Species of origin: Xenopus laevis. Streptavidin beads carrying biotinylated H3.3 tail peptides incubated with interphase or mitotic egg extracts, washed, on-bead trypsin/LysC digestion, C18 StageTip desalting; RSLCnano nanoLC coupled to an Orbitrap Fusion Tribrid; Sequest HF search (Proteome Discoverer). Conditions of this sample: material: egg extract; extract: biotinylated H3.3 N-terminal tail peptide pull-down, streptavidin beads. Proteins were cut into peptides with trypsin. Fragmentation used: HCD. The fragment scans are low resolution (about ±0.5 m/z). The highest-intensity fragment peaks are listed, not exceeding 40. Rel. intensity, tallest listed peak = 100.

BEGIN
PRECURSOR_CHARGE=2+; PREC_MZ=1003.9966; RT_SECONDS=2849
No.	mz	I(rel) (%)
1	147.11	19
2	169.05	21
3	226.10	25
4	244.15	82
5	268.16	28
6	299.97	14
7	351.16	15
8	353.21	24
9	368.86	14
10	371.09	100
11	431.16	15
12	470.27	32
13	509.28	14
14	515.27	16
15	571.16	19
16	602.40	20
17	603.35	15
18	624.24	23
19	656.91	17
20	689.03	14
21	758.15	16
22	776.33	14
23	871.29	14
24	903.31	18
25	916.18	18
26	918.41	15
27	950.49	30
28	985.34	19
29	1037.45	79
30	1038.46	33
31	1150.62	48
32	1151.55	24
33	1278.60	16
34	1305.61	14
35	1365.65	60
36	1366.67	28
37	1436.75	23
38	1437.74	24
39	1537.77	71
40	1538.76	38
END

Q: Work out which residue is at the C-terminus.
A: The residue is lysine (K).

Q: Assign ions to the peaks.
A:
| m/z | ion |
|---|---|
| 147.11 | y1 |
| 244.15 | y2 |
| 515.27 | y5 |
| 602.40 | y6 |
| 776.33 | y8 |
| 950.49 | y10 |
| 1037.45 | y11 |
| 1150.62 | y12 |
| 1278.60 | y13 |
| 1365.65 | y14 |
| 1436.75 | y15 |
| 1537.77 | y16 |
| 903.31 | y19²⁺ |
| 299.97 | b3 |
| 371.09 | b4 |
| 470.27 | b5 |
| 571.16 | b6 |
| 226.10 | y2-H2O |
| 353.21 | b4-H2O |
| 624.24 | b7-H2O |
| 1038.46 | y11 13C |
| 1151.55 | y12 13C |
| 1366.67 | y14 13C |
| 1437.74 | y15 13C |
| 1538.76 | y16 13C |

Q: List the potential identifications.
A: DSPAVTASQLSSSSSSASIPK
Match probability: 0.99
Other candidates: n/a

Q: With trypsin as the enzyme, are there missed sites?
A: Missed cleavages: none.

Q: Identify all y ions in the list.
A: y1, y2, y5, y6, y8, y10, y11, y12, y13, y14, y15, y16 and y19.

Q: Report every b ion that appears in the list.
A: b3, b4, b5 and b6.